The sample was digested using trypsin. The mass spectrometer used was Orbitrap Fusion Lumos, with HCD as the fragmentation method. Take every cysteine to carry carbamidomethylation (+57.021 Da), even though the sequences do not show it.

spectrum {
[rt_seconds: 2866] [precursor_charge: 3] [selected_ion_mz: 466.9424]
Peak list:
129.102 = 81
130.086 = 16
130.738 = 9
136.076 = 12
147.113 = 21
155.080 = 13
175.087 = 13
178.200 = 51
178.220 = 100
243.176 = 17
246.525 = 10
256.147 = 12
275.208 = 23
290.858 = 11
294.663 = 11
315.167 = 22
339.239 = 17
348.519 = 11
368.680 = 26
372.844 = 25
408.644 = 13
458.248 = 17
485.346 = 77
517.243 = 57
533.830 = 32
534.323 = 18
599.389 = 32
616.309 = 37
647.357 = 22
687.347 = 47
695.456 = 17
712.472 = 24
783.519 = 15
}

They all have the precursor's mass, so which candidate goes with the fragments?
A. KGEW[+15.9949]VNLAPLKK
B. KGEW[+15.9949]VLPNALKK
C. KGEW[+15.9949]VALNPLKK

Candidate C, KGEW[+15.9949]VALNPLKK. Number of matched b and y ions: 8 for A, 6 for B and 10 for C.

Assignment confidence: 90%
Matched peaks:
y1 147.113
y2 275.208
y4 485.346
y4(2+) 243.176
y5 599.389
y6 712.472
b3 315.167
b4 517.243
b5 616.309
b6 687.347
y1-18 129.102
y1-17 130.086
int PLK 339.239